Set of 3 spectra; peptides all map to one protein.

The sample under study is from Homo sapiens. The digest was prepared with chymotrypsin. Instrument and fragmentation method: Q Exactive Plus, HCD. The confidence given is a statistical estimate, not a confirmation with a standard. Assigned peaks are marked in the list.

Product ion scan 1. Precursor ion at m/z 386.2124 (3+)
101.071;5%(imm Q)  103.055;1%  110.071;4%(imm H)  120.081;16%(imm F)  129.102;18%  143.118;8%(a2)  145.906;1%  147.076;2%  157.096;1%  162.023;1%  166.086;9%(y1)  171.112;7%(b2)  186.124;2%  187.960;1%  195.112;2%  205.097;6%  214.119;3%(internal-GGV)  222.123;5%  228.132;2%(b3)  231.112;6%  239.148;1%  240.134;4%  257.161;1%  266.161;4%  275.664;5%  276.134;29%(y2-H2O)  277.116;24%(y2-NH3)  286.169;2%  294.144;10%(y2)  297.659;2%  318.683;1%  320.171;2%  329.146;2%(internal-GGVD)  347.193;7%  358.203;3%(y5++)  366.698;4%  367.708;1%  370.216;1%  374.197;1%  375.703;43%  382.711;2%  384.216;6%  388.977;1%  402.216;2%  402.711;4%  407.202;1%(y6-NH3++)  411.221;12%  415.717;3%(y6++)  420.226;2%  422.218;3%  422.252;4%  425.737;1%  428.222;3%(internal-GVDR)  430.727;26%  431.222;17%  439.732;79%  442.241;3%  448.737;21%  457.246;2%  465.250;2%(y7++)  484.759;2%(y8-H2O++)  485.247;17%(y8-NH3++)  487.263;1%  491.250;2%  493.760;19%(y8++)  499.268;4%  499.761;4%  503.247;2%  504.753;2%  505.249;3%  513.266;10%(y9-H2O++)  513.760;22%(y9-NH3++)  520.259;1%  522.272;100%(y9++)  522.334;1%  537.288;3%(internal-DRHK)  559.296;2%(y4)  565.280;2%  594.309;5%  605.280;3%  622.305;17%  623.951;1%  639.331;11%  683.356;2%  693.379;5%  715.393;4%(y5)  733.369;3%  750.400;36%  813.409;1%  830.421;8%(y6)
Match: LGGVDRHKQF
Reliability: near certain, 99%

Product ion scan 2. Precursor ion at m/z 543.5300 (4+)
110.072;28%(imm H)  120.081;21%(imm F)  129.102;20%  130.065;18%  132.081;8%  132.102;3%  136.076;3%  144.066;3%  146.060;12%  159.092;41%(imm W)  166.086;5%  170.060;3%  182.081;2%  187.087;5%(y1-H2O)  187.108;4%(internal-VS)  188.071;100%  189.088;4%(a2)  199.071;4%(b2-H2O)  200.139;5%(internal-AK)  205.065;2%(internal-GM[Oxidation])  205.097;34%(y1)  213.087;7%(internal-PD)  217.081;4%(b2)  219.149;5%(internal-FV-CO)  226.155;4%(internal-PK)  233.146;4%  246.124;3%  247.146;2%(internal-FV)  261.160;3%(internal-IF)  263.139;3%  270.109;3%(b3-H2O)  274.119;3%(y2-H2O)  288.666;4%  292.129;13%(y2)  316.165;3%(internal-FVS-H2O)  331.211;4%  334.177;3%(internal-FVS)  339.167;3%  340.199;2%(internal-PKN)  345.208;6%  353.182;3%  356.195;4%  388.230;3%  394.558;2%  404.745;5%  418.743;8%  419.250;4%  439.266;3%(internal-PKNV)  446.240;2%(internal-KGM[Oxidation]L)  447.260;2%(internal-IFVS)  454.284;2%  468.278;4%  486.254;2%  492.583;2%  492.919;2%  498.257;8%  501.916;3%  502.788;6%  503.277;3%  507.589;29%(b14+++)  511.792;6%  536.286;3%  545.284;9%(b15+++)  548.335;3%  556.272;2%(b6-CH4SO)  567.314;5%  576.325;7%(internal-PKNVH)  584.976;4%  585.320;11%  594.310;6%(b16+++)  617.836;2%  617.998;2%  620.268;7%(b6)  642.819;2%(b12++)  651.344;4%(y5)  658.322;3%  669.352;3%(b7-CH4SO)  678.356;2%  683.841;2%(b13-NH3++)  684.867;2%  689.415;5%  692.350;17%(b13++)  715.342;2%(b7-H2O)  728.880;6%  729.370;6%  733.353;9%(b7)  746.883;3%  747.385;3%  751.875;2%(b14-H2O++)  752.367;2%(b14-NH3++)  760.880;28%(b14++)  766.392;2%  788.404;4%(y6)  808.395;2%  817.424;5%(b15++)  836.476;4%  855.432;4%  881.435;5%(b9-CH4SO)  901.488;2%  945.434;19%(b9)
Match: DTAKGM[Oxidation]LPDPKNVHIFVSW
Reliability: near certain, 99%

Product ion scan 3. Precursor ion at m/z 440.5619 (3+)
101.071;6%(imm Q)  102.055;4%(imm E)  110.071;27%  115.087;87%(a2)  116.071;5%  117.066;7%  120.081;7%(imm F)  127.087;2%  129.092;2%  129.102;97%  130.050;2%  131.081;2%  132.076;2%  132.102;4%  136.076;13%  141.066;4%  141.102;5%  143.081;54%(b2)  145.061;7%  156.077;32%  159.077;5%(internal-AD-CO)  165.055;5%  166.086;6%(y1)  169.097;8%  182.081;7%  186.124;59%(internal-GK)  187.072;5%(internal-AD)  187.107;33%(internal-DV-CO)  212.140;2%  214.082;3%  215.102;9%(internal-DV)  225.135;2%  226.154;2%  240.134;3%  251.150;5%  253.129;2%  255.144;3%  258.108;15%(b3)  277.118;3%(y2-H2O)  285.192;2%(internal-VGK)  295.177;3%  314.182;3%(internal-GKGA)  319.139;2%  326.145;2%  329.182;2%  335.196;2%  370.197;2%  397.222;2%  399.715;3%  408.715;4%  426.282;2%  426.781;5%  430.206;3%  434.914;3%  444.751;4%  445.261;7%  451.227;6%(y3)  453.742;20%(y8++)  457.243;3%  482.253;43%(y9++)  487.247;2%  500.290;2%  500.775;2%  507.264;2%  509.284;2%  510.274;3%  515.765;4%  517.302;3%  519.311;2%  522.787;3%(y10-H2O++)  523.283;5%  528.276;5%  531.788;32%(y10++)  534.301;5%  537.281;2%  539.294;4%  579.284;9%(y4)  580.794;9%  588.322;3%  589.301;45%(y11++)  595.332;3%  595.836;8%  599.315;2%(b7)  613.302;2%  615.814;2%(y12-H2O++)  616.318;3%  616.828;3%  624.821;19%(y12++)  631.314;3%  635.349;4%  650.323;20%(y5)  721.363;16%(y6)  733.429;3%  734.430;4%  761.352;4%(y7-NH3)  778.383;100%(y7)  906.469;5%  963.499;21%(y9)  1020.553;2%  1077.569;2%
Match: AADVGKGAAQREF
Reliability: near certain, 99%

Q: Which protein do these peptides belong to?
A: ADP/ATP translocase 1 (SLC25A4, P12235).

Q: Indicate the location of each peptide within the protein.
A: LGGVDRHKQF (100-109), AADVGKGAAQREF (142-154), DTAKGMLPDPKNVHIFVSW (196-214).

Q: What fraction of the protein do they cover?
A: 42 of 298 residues; coverage 14%.